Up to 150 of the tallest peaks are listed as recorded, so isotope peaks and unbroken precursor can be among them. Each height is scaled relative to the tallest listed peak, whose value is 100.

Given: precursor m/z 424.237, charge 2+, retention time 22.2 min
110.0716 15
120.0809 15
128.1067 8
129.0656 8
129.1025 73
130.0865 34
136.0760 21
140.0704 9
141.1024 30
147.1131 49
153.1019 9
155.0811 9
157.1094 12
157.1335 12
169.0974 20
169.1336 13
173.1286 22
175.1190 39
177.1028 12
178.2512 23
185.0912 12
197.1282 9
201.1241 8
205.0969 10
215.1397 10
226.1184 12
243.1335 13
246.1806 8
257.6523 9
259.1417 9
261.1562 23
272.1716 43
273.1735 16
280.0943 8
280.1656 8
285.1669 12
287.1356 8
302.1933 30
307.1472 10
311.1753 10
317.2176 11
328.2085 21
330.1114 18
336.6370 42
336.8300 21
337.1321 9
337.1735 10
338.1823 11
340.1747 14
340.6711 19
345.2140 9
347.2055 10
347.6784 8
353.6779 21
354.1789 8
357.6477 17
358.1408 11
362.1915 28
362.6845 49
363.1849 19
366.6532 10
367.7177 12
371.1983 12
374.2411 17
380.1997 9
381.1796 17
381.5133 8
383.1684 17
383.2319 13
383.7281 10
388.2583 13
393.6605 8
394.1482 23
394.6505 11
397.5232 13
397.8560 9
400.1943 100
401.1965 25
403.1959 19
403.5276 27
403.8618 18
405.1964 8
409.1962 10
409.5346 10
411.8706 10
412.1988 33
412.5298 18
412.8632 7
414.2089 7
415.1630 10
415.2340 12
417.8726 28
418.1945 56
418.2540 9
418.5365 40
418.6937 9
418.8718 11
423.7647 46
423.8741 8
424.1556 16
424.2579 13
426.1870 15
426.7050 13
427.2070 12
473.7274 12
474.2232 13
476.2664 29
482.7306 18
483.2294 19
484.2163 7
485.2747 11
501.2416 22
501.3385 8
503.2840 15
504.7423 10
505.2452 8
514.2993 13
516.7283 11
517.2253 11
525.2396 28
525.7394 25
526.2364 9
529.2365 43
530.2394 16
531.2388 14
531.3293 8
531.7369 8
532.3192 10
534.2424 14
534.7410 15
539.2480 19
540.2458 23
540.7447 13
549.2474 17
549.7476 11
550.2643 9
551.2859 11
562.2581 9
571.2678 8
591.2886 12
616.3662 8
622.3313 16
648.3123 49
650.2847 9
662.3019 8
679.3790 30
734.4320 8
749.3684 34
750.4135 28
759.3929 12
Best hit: PAFGTGAVK
Estimated confidence: very likely
Mods: none | Molecular formula: C39H62N10O11 | Monoisotopic mass: 846.4600 Da | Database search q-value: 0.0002
Peak assignments: 120.08 is imm(F), 129.10 is y1-H2O+, 130.09 is y1-NH3+, 141.10 is a2+, 147.11 is y1+, 169.10 is b2+, 246.18 is y2+, 257.65 is y6-H2O++, 317.22 is y3+, 374.24 is y4+, 415.23 is p-H2O++, 514.30 is y6-H2O+, 679.38 is y7+, 750.41 is y8+

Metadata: The sample under study is from Moorella thermoacetica ATCC 39073. Sample details: strain: ATCC 39073. Digestion: trypsin. MS instrument: Orbitrap Fusion Lumos | fragmentation: HCD.